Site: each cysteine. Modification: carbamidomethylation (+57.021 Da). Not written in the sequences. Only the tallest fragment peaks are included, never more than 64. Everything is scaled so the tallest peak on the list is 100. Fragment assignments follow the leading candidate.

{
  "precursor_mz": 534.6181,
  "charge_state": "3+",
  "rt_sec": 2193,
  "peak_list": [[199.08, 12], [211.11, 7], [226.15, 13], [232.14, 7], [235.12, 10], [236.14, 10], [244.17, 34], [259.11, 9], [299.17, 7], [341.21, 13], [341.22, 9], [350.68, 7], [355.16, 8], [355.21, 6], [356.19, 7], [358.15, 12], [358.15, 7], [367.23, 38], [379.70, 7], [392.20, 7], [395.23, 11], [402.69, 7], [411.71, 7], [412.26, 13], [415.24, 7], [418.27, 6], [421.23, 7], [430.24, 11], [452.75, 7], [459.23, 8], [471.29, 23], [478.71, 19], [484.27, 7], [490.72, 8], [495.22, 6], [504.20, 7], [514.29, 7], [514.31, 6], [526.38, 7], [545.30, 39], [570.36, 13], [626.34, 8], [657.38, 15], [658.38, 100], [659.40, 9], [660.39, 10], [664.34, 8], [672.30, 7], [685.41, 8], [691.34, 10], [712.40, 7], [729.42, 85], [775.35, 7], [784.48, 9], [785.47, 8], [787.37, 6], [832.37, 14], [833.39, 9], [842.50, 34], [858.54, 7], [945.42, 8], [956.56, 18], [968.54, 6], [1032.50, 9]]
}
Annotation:
y2+	244.17
y5+	471.29
y6+	570.36
y7+	657.38
b3+	358.15
b8+	775.35
b9+	832.37
b11+	1032.50
y2-H2O+	226.15
Candidate peptides:
#1 GYHGVGFGGISVGGIPK, 90%
Mods: none
Elemental formula: C74H112N20O20
Calculated monoisotopic mass: 1600.8362 Da
Matched intensity: 16%
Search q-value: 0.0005
From protein: Omega-aminotransferase (aptA, Q9A3Q9)
Location: 144-160
Residues the ladder does not order: G1-H3, G4-G8, G13-I15, P16-K17

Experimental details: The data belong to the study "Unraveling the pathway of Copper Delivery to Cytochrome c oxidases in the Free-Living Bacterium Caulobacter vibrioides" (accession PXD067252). In terms of species, the sample is from Caulobacter vibrioides NA1000. Sample details: strain: NA1000; material: whole cells. The enzyme used for digestion was trypsin. Instrument of acquisition: timsTOF Pro.